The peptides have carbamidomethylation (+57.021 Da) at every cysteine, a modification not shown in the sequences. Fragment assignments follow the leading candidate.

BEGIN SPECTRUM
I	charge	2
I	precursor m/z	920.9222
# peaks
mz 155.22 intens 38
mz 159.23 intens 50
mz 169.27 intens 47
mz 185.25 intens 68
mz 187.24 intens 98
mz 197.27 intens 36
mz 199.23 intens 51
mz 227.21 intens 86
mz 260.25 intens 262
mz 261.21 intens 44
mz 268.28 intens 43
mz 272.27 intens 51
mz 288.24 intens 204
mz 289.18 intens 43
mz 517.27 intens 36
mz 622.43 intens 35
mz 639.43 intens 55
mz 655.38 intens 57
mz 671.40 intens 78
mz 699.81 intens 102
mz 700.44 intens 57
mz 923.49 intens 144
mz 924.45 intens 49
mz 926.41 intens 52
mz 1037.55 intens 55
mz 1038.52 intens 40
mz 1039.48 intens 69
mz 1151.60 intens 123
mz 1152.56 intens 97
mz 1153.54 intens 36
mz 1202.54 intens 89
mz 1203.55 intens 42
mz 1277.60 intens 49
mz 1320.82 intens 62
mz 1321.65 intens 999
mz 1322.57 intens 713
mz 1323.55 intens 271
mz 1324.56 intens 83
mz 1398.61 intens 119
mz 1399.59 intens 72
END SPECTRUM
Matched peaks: no ion series assigned
Top hit: no reliable match
Observed mass: 1839.830 Da

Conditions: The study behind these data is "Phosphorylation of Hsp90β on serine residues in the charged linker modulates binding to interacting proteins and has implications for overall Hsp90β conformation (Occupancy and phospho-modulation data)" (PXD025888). The sample derives from Homo sapiens. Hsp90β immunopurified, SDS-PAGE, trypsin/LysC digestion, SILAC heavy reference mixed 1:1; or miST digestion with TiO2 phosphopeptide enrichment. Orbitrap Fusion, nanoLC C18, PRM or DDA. Run on Orbitrap Fusion. The fragment scans are low resolution (about ±0.5 m/z).